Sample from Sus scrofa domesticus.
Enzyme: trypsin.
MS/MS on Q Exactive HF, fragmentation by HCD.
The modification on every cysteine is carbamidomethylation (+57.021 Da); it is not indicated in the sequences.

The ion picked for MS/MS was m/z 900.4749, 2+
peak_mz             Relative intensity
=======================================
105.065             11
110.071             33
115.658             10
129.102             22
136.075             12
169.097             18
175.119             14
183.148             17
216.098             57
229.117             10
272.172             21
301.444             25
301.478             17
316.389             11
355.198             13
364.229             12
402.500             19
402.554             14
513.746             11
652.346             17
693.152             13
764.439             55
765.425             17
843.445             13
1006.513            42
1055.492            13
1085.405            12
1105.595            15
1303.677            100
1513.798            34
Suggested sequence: SQAPLPTVYSEELLPR 90%
Mods: none
Calculated monoisotopic mass: 1798.9465 Da
Precursor error: -6.3 ppm
Matched intensity: 51%
Bonds covered: 8 of 15
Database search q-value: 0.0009
Interpreted peaks: y_1 at 175.119, y_2 at 272.172, y_7 at 843.445, y_8 at 1006.513, y_9 at 1105.595, y_11 at 1303.677, y_11++ at 652.346, y_13 at 1513.798, b_2 at 216.098, internal-AP at 169.097, imm(Y) at 136.075